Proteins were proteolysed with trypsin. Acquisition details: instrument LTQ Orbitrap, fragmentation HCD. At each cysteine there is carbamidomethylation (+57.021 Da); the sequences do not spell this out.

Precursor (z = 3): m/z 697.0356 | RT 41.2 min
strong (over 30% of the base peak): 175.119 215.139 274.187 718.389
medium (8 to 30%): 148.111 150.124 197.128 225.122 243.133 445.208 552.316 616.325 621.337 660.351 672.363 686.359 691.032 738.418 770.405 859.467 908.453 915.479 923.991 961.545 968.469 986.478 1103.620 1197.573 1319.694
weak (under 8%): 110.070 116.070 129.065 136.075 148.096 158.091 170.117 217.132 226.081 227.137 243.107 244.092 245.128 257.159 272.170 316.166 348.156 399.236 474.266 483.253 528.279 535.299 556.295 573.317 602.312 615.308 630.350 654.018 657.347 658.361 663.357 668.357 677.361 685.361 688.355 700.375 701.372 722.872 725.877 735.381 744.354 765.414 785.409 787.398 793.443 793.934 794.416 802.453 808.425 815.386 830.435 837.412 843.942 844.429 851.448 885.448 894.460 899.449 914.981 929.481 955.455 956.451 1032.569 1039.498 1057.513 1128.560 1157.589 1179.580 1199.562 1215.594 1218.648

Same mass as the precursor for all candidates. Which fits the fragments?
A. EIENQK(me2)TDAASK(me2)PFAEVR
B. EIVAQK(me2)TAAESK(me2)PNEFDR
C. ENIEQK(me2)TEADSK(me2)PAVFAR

Best fit: A
The b and y ions that match come to 26 for A, 4 for B and 8 for C.

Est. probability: 90%
Annotated peaks: y(1)-NH3 (158.091) | y(1) (175.119) | a(2) (215.139) | int. PF-CO (217.132) | b(2)-H2O (225.122) | int. EN-H2O (226.081) | int. NQ (243.107) | b(2) (243.133) | int. EN (244.092) | int. PF (245.128) | y(2)-NH3 (257.159) | y(2) (274.187) | int. PFA (316.166) | int. FAE (348.156) | int. NQK(me2) (399.236) | int. PFAE (445.208) | y(4) (474.266) | int. ENQK(me2) (528.279) | y(10)²⁺ (552.316) | y(15)³⁺ (573.317) | y(16)³⁺ (616.325) | y(5) (621.337) | y(17)³⁺ (654.018) | y(12)²⁺ (660.351) | b(12)-H2O²⁺ (677.361) | b(12)²⁺ (686.359) | p-H2O³⁺ (691.032) | y(6)-H2O (700.375) | y(6)-NH3 (701.372) | y(6) (718.389) | b(13)-H2O²⁺ (725.877) | y(13)²⁺ (738.418) | b(6) (770.405) | y(14)-H2O²⁺ (793.443) | y(14)-NH3²⁺ (793.934) | y(14)²⁺ (802.453) | b(14)²⁺ (808.425) | b(15)²⁺ (843.942) | y(15)²⁺ (859.467) | b(16)-H2O²⁺ (899.449) | b(16)²⁺ (908.453) | y(16)-H2O²⁺ (914.981) | y(16)-NH3²⁺ (915.479) | y(16)²⁺ (923.991) | y(8) (961.545) | b(8)-H2O (968.469) | b(8) (986.478) | y(9) (1032.569) | b(9)-H2O (1039.498) | b(9) (1057.513) | y(10) (1103.620) | b(10) (1128.560) | b(11)-H2O (1197.573) | b(11) (1215.594) | y(11) (1218.648) | y(12) (1319.694)